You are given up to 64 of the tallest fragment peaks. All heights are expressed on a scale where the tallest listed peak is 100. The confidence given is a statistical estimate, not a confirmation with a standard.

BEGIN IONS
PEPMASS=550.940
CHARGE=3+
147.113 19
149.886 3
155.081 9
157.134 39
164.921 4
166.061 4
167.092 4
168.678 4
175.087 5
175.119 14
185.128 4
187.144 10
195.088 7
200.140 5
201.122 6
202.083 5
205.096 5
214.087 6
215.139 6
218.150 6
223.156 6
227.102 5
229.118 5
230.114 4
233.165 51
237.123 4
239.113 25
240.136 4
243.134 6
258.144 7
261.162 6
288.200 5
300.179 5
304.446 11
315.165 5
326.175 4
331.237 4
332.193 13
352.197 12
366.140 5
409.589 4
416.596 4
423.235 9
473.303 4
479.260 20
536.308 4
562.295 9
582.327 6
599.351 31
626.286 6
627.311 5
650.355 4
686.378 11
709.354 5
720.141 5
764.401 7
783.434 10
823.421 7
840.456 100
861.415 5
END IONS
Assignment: AITHLNNNFM[Oxidation]FGQK (confidence 0.99)
Modifications: oxidation on M10
Elemental formula: C73H111N21O21S
Calculated monoisotopic mass: 1649.7984 Da
Bond coverage: 8 of 13
Peak identities: 147.11 (y1), 332.19 (y3), 479.26 (y4), 240.14 (y4(2+)), 626.29 (y5), 185.13 (b2), 423.24 (b4), 650.36 (b6), 764.40 (b7), 258.14 (y2-NH3), 315.17 (y3-NH3), 562.30 (y5-CH4SO), 861.42 (b8-NH3), 157.13 (a2), 352.20 (internal-ITH)

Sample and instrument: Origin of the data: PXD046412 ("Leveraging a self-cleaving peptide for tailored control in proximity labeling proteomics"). The sample was prepared from Homo sapiens. The digesting enzyme was trypsin. Mass spectrometer used: Q Exactive HF. Peaks come from MaxQuant's processed lists, in which most multiply charged fragments are given as 1+.